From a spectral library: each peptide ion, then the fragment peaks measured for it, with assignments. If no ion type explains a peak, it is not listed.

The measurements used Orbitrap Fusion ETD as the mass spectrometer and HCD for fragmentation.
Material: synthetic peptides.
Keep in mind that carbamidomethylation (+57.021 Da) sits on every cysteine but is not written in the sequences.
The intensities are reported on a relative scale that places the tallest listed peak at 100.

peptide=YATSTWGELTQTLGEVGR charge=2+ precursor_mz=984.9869
136.076 = 11 = imm(Y)
159.092 = 8 = imm(W)
175.119 = 4 = y1
207.113 = 10 = a2
232.140 = 17 = y2
235.107 = 21 = b2
288.134 = 4 = internal TW
318.146 = 6 = b3-18
331.207 = 16 = y3
336.155 = 14 = b3
373.150 = 4 = internal WGE
405.177 = 7 = b4-18
460.252 = 6 = y4
506.223 = 10 = b5-18
517.273 = 31 = y5
630.359 = 19 = y6
692.297 = 7 = b6-18
723.367 = 4 = y13^2
731.407 = 24 = y7
749.324 = 4 = b7-18
859.459 = 22 = y8
878.369 = 4 = b8-18
960.508 = 52 = y9
1073.593 = 44 = y10
1202.636 = 20 = y11
1241.640 = 6 = y12-18
1259.658 = 100 = y12
1445.735 = 50 = y13
1546.786 = 14 = y14
Match confidence: secure

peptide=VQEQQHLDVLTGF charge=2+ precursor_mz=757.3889
120.081 = 55 = imm(F)
159.077 = 40 = internal TG
166.086 = 100 = y1
187.144 = 13 = internal LT-28
211.107 = 27 = b2-17
215.138 = 27 = internal LT
223.108 = 84 = y2
228.134 = 68 = b2
324.155 = 61 = y3
357.176 = 15 = b3
437.239 = 16 = y4
489.736 = 53 = b8^2
539.267 = 25 = b9^2
722.357 = 15 = a6
750.352 = 27 = b6
863.443 = 29 = b7
961.445 = 20 = b8-17
978.461 = 82 = b8
1077.533 = 98 = b9
1190.612 = 44 = b10
Match confidence: secure

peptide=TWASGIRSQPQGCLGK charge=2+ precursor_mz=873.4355
129.102 = 11 = y1-18
147.112 = 27 = y1
186.124 = 7 = y2-18
204.134 = 65 = y2
218.060 = 8 = internal GC
317.217 = 36 = y3
341.145 = 10 = b3-18
477.249 = 8 = y4
485.199 = 8 = b5-18
534.269 = 38 = y5
729.857 = 7 = y14^2
759.378 = 58 = y7
772.383 = 11 = b7
864.423 = 15 = precursor-18^2
864.927 = 41 = precursor-17^2
865.415 = 26 = precursor-17^2 isotope
987.484 = 100 = b9
1212.600 = 34 = b11
1429.651 = 12 = b13
1542.703 = 8 = b14
Match confidence: probable